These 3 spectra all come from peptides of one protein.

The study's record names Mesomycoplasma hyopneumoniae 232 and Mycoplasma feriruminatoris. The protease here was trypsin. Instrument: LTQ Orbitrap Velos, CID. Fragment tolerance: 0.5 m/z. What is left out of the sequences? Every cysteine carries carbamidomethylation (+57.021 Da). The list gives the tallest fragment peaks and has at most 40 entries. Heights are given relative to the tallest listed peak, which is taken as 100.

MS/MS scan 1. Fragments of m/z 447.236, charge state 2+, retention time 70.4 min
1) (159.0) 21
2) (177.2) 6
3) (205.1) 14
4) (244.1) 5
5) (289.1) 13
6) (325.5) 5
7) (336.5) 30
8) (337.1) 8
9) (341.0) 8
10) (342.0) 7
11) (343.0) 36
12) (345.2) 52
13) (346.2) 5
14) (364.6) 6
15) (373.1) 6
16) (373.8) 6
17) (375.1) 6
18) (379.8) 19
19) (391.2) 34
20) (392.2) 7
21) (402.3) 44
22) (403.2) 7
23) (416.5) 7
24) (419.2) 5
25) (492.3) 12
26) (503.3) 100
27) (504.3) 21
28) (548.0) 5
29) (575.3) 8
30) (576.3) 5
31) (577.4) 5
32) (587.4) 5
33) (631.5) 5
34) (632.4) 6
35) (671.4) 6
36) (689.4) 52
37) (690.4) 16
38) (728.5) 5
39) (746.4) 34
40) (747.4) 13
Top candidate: FGWTLNR
Confidence: near certain
Runners-up: none
Assignments:
1) (159.0) 21 <W immonium>
2) (177.2) 6 <a2>
3) (205.1) 14 <b2>
4) (244.1) 5 <?>
5) (289.1) 13 <y2>
6) (325.5) 5 <?>
7) (336.5) 30 <?>
8) (337.1) 8 <?>
9) (341.0) 8 <?>
10) (342.0) 7 <?>
11) (343.0) 36 <?>
12) (345.2) 52 <y5 2+>
13) (346.2) 5 <?>
14) (364.6) 6 <?>
15) (373.1) 6 <?>
16) (373.8) 6 <y6 2+>
17) (375.1) 6 <?>
18) (379.8) 19 <?>
19) (391.2) 34 <b3>
20) (392.2) 7 <b3 isotope>
21) (402.3) 44 <y3>
22) (403.2) 7 <y3 isotope>
23) (416.5) 7 <?>
24) (419.2) 5 <?>
25) (492.3) 12 <b4>
26) (503.3) 100 <y4>
27) (504.3) 21 <y4 isotope>
28) (548.0) 5 <?>
29) (575.3) 8 <?>
30) (576.3) 5 <?>
31) (577.4) 5 <a5>
32) (587.4) 5 <b5-H2O>
33) (631.5) 5 <?>
34) (632.4) 6 <?>
35) (671.4) 6 <y5-H2O>
36) (689.4) 52 <y5>
37) (690.4) 16 <y5 isotope>
38) (728.5) 5 <y6-H2O>
39) (746.4) 34 <y6>
40) (747.4) 13 <y6 isotope>

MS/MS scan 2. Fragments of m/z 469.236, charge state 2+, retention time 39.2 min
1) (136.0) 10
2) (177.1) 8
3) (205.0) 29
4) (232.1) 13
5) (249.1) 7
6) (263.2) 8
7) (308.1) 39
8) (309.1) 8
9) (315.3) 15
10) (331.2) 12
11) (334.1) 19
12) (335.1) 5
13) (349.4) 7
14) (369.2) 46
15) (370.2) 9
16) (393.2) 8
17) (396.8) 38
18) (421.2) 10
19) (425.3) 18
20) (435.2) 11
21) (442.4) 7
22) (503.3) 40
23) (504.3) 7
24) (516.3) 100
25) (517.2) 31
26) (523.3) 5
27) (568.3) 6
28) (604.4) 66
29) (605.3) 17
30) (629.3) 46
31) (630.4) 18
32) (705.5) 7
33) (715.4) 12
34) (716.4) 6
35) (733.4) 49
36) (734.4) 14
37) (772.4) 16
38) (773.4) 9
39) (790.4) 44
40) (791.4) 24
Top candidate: FGETGDALK
Confidence: near certain
Runners-up: none
Assignments:
1) (136.0) 10 <?>
2) (177.1) 8 <a2>
3) (205.0) 29 <b2>
4) (232.1) 13 <?>
5) (249.1) 7 <?>
6) (263.2) 8 <?>
7) (308.1) 39 <?>
8) (309.1) 8 <?>
9) (315.3) 15 <?>
10) (331.2) 12 <y3>
11) (334.1) 19 <b3>
12) (335.1) 5 <?>
13) (349.4) 7 <?>
14) (369.2) 46 <?>
15) (370.2) 9 <?>
16) (393.2) 8 <?>
17) (396.8) 38 <?>
18) (421.2) 10 <?>
19) (425.3) 18 <?>
20) (435.2) 11 <b4>
21) (442.4) 7 <?>
22) (503.3) 40 <y5>
23) (504.3) 7 <y5 isotope>
24) (516.3) 100 <?>
25) (517.2) 31 <?>
26) (523.3) 5 <?>
27) (568.3) 6 <?>
28) (604.4) 66 <y6>
29) (605.3) 17 <y6 isotope>
30) (629.3) 46 <?>
31) (630.4) 18 <?>
32) (705.5) 7 <?>
33) (715.4) 12 <y7-H2O>
34) (716.4) 6 <?>
35) (733.4) 49 <y7>
36) (734.4) 14 <y7 isotope>
37) (772.4) 16 <y8-H2O>
38) (773.4) 9 <?>
39) (790.4) 44 <y8>
40) (791.4) 24 <b8>

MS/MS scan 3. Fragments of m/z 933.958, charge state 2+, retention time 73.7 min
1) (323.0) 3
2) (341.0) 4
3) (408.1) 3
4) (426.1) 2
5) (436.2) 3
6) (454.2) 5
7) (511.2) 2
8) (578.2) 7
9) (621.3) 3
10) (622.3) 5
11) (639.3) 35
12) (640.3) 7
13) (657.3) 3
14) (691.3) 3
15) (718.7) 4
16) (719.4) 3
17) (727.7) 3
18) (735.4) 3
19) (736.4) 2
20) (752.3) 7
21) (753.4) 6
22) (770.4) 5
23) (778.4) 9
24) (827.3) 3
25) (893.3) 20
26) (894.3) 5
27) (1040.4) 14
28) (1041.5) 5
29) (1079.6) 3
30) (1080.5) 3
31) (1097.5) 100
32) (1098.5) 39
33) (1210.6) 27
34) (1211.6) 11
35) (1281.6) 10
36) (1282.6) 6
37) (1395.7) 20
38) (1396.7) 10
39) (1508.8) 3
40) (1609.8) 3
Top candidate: EQTINAIGFDSLSESQK
Confidence: near certain
Runners-up: none
Assignments:
1) (323.0) 3 <?>
2) (341.0) 4 <b3-H2O>
3) (408.1) 3 <?>
4) (426.1) 2 <?>
5) (436.2) 3 <?>
6) (454.2) 5 <b4-H2O>
7) (511.2) 2 <?>
8) (578.2) 7 <y5>
9) (621.3) 3 <?>
10) (622.3) 5 <?>
11) (639.3) 35 <b6-H2O>
12) (640.3) 7 <?>
13) (657.3) 3 <b6>
14) (691.3) 3 <y6>
15) (718.7) 4 <?>
16) (719.4) 3 <?>
17) (727.7) 3 <?>
18) (735.4) 3 <?>
19) (736.4) 2 <?>
20) (752.3) 7 <b7-H2O>
21) (753.4) 6 <?>
22) (770.4) 5 <b7>
23) (778.4) 9 <y7>
24) (827.3) 3 <b8>
25) (893.3) 20 <y8>
26) (894.3) 5 <y8 isotope>
27) (1040.4) 14 <y9>
28) (1041.5) 5 <y9 isotope>
29) (1079.6) 3 <y10-H2O>
30) (1080.5) 3 <?>
31) (1097.5) 100 <y10>
32) (1098.5) 39 <y10 isotope>
33) (1210.6) 27 <y11>
34) (1211.6) 11 <y11 isotope>
35) (1281.6) 10 <y12>
36) (1282.6) 6 <y12 isotope>
37) (1395.7) 20 <y13>
38) (1396.7) 10 <y13 isotope>
39) (1508.8) 3 <y14>
40) (1609.8) 3 <y15>

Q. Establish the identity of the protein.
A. Lipoprotein (mhp502, Q600F3, Mesomycoplasma hyopneumoniae).

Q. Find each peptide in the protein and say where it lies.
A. FGETGDALK (340-348), EQTINAIGFDSLSESQK (425-441), FGWTLNR (451-457).

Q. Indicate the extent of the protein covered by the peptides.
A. 4% (33 of 938 residues).